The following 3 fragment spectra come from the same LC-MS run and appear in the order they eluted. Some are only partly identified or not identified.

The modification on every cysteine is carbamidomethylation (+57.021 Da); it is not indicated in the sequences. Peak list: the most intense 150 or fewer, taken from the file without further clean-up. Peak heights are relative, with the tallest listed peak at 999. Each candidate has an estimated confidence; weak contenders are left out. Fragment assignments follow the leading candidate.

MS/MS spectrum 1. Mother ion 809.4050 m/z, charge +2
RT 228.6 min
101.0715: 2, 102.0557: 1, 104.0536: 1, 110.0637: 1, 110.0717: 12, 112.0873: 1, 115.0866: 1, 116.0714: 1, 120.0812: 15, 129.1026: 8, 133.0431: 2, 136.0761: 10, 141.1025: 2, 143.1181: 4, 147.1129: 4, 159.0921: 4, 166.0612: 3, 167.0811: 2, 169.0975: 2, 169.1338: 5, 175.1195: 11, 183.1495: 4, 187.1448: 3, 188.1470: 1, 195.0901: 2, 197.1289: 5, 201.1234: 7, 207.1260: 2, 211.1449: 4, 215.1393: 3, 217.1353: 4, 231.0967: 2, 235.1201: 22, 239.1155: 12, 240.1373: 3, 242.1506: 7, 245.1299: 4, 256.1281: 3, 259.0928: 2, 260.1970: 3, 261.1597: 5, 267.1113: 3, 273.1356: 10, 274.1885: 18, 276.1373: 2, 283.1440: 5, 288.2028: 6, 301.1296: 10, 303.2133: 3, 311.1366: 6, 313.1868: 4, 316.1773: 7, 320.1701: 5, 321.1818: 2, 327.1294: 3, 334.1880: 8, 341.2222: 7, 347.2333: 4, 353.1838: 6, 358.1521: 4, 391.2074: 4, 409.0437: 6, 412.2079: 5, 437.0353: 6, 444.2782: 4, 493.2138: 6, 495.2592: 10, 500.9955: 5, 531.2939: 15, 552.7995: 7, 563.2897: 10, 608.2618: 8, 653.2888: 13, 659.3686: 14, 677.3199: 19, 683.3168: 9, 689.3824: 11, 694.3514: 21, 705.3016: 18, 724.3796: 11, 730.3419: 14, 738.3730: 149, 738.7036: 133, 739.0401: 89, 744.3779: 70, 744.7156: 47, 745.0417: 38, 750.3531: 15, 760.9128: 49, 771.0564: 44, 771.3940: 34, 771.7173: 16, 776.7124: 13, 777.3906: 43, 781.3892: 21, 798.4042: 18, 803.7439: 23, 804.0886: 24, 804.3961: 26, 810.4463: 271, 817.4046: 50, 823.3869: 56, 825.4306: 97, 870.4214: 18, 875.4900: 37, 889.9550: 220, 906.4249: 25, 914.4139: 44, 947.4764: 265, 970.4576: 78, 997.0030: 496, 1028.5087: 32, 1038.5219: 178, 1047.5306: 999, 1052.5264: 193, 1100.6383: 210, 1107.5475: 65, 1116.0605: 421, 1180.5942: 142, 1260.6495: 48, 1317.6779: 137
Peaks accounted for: -
Suggested sequence: no peptide assigned

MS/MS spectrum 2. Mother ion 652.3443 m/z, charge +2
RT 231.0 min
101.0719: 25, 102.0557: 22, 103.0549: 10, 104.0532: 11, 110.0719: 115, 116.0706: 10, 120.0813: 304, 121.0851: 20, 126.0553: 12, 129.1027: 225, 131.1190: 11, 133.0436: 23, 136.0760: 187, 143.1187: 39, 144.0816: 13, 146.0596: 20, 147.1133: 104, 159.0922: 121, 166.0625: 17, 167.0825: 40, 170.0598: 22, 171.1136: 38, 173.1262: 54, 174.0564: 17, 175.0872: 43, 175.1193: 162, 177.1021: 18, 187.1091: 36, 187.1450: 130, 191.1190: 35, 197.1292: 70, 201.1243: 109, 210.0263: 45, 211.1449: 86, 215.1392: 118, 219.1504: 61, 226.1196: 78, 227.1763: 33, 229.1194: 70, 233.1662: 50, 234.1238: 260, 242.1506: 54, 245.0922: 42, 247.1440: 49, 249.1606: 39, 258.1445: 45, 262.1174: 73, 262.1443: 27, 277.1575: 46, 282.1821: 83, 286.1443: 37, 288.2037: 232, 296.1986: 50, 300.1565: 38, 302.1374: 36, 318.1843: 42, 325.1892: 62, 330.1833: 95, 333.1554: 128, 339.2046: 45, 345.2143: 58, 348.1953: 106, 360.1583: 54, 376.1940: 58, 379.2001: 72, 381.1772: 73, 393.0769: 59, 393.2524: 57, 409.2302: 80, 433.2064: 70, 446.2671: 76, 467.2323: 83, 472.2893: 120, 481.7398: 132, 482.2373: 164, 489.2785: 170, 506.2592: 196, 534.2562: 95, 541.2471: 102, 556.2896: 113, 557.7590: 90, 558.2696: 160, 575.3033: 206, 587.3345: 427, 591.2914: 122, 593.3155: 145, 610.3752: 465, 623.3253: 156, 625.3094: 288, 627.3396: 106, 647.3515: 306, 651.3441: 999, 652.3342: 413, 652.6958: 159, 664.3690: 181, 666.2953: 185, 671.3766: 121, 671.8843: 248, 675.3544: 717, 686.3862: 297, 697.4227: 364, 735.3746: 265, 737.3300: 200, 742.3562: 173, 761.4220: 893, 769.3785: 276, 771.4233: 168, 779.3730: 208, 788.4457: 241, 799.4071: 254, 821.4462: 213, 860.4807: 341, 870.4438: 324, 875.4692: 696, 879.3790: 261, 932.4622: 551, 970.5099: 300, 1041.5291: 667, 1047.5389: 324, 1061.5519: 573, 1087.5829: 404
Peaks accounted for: 102.0557 is a1 | 159.0922 is Imm-W | 175.1193 is y1 | 215.1392 is a2 | 376.1940 is y4 | 489.2785 is y5 | 675.3544 is y6 | 788.4457 is y7 | 875.4692 is y8 | 1061.5519 is y9
Suggested sequence: EIWSLWISGGR - 0.95
Theoretical neutral mass: 1302.6721 Da
Precursor error: +1.5 ppm
Explained intensity: 15%
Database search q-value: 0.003
Organism: Toxoplasma gondii
Residues whose order the peaks leave open: E1-I2, S8-G10
Probably co-isolated: YAICSALAASALPALVM[Oxidation]SK [z=3] - 147.1133 is y1 | 381.1772 is y3 | 664.3690 is y6 | 666.2953 is b6 | 761.4220 is y7 | 779.3730 is b7

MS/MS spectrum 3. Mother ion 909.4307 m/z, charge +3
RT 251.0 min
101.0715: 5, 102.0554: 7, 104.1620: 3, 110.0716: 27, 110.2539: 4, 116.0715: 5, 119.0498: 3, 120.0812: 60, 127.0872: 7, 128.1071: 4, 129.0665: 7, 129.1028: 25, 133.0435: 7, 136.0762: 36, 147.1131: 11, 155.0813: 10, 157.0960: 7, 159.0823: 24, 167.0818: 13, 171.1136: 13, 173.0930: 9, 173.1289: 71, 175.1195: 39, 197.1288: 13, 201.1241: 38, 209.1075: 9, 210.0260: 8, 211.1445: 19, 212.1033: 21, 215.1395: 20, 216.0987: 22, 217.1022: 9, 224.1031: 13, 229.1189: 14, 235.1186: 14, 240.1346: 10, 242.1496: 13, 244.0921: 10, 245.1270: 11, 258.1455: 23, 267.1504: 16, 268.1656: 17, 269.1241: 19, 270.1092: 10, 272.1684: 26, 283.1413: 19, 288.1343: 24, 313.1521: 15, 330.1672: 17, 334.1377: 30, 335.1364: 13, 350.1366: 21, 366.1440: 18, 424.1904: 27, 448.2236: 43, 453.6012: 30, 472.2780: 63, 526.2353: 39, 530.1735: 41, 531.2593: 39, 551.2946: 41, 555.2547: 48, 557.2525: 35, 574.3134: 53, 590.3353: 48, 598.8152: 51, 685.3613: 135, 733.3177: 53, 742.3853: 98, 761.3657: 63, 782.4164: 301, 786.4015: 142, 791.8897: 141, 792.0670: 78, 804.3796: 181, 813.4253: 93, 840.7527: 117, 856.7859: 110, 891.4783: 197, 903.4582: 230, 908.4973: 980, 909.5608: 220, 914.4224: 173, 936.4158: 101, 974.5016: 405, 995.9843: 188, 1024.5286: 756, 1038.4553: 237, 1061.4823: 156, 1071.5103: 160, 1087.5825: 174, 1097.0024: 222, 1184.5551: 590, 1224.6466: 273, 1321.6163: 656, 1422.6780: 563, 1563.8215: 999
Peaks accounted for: -
Suggested sequence: no peptide assigned

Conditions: Organisms in this study: Homo sapiens and Toxoplasma gondii RH. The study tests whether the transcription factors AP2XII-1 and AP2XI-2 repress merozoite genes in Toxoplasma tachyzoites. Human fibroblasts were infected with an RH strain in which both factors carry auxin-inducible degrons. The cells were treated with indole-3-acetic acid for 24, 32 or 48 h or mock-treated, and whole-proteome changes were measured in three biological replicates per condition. Conditions of this sample: strain: RH AP2XII-1 mAID / AP2XI-2 mAID; material: infected human foreskin fibroblast cells; genotype: AP2XII-1 and AP2XI-2 conditional double knockdown (auxin-inducible degron); treatment: indole-3-acetic acid (AP2 depletion); time: 48 h; medium: DMEM with 10% fetal bovine serum. The sample was digested using trypsin. Source instrument: Q Exactive HF.